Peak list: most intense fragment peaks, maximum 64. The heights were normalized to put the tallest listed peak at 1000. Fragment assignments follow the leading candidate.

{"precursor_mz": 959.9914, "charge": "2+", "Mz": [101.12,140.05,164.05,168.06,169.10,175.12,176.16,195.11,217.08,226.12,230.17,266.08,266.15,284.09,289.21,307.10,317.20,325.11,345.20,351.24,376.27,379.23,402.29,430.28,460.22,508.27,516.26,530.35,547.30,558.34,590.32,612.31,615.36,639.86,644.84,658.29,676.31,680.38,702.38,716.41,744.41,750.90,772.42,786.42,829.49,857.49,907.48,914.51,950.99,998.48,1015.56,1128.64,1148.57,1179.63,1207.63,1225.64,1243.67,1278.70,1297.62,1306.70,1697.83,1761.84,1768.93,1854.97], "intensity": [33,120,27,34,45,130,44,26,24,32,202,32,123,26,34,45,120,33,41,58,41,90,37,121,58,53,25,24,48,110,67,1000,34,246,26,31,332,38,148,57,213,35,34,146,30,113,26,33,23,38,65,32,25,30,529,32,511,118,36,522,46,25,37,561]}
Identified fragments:
y1	175.12
y5	676.31
b1	317.20
b2	430.28
b3	558.34
b4	615.36
b5	744.41
b6	857.49
b7	914.51
b8	1015.56
b9	1128.64
b10	1243.67
y5-CH4SO	612.31
y5-H2O	658.29
y9-CH4SO	998.48
a1	289.21
a2	402.29
a3	530.35
a5	716.41
a6	829.49
p-H2O++	950.99
cleaved tag	230.17
Proposed peptides:
* (tmt)-SLQGEIGTLDPQM(ox)ER (confidence 0.99)
Theoretical neutral mass: 1917.9669 Da; Precursor error: +0.7 ppm; Matched intensity: 46%; Source protein: dynamin GTPase (NEMVEDRAFT_v1g204316, A7RZ55); Protein positions: 138-152; Taxon: Nematostella vectensis; Observed mass: 1917.968 Da

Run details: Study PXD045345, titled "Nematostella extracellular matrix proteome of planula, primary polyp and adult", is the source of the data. This sample is of Nematostella vectensis origin. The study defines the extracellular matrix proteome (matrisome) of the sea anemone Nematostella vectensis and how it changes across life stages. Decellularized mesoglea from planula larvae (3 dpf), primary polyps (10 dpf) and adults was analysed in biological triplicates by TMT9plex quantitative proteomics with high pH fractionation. Digestion enzyme: trypsin. The mass spectrometer used for acquisition was Q Exactive.